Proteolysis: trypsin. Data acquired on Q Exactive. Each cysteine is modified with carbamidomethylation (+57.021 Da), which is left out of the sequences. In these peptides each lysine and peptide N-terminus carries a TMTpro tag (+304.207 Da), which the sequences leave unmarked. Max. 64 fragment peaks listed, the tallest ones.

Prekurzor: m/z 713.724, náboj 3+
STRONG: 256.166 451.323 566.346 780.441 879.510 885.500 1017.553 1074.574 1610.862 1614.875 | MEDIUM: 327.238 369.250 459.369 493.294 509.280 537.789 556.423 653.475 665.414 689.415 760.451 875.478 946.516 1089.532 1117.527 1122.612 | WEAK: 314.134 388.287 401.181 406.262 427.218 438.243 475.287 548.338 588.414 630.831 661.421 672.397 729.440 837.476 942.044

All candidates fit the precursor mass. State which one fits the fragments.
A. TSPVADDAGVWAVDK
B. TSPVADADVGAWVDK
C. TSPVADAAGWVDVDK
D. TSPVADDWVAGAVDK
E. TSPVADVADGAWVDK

Candidate C, TSPVADAAGWVDVDK. Matching b and y ions: 8 for A, 9 for B, 14 for C, 8 for D and 8 for E.

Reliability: secure, 99%
Ion assignments:
- 451.323: y1
- 566.346: y2
- 665.414: y3
- 780.441: y4
- 879.510: y5
- 1122.612: y7
- 406.262: b1
- 493.294: b2
- 689.415: b4
- 760.451: b5
- 875.478: b6
- 946.516: b7
- 1017.553: b8
- 1074.574: b9
- 548.338: y2-H2O
- 475.287: b2-H2O
- 661.421: a4
- 401.181: int. WVD